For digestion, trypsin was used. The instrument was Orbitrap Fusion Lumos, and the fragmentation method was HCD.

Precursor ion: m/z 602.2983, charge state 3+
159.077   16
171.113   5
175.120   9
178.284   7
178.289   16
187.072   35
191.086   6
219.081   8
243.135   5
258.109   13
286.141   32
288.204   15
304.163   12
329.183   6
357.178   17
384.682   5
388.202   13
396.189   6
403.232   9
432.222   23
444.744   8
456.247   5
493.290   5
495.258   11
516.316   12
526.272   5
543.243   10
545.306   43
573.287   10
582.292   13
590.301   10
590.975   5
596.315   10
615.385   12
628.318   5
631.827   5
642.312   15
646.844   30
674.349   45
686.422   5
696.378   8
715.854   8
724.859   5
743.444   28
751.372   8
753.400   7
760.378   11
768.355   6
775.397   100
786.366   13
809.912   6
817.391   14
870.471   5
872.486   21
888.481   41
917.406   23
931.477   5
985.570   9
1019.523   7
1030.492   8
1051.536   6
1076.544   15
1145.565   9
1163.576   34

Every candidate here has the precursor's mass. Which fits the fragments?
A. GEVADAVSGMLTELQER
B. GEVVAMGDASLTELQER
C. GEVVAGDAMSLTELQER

Answer: A
Count of matched b and y ions: 25 for A, 16 for B and 16 for C.

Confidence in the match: 99%
Fragment ions: y1 at 175.120; y2 at 304.163; y3 at 432.222; y4 at 545.306; y5 at 674.349; y6 at 775.397; y6(2+) at 388.202; y7 at 888.481; y7(2+) at 444.744; y8 at 1019.523; y9 at 1076.544; y10 at 1163.576; y10(2+) at 582.292; y11(2+) at 631.827; y13(2+) at 724.859; y14(2+) at 760.378; y15(2+) at 809.912; b2 at 187.072; b3 at 286.141; b4 at 357.178; b6 at 543.243; b7 at 642.312; b9 at 786.366; b10 at 917.406; b11 at 1030.492; y7-18 at 870.471; y10-18 at 1145.565; y10-18(2+) at 573.287; y13-18(2+) at 715.854; y14-18(2+) at 751.372; b9-18 at 768.355; a2 at 159.077; a4 at 329.183; int(VA) at 171.113; int(EL) at 243.135; int(QE) at 258.109
Another precursor seems to contribute: ERAEISMLEGAVLDIR (3+), giving y2 at 288.204; y3 at 403.232; y4 at 516.316; y5 at 615.385; y6 at 686.422; y7 at 743.444; b7 at 817.391; y8 at 872.486; y9 at 985.570